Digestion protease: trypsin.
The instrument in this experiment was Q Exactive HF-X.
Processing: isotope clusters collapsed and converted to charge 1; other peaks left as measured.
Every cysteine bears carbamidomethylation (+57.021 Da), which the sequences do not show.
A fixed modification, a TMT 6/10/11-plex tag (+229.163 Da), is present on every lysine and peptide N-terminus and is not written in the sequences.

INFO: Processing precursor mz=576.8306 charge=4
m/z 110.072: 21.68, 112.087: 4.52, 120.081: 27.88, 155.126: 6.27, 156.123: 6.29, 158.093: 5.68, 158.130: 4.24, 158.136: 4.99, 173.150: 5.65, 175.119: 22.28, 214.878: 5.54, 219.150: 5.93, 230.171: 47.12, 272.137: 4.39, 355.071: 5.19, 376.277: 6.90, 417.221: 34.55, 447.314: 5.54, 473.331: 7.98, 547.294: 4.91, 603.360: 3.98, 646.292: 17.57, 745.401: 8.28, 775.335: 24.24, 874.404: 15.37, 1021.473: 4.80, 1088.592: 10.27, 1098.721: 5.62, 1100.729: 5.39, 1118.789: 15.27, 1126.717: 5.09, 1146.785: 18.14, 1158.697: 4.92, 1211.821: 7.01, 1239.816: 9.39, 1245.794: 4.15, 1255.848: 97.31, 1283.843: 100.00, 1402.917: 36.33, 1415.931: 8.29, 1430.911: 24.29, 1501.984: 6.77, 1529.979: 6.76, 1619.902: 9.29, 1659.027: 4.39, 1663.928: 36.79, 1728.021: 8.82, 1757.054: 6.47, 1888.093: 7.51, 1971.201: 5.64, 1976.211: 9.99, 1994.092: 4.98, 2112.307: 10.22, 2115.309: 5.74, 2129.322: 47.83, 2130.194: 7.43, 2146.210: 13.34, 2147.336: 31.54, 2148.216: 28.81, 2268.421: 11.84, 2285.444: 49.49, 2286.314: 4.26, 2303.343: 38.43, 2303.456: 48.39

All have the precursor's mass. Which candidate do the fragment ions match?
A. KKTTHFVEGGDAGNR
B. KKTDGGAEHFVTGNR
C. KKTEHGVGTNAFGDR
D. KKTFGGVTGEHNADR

A; KKTTHFVEGGDAGNR. The counts of b and y ions that match are 13 for A, 2 for B, 2 for C and 2 for D.

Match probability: 0.99
Assigned peaks: 175.12 (y1), 417.22 (y4), 646.29 (y7), 775.34 (y8), 874.40 (y9), 1021.47 (y10), 1146.79 (b4), 1283.84 (b5), 1430.91 (b6), 1529.98 (b7), 1659.03 (b8), 1888.09 (b11), 2130.19 (b14), 158.09 (y1-NH3), 272.14 (y2-NH3), 1118.79 (a4), 1255.85 (a5), 1402.92 (a6), 1501.98 (a7), 110.07 (imm. H), 112.09 (imm. R-NH3), 120.08 (imm. F), 230.17 (tag ion)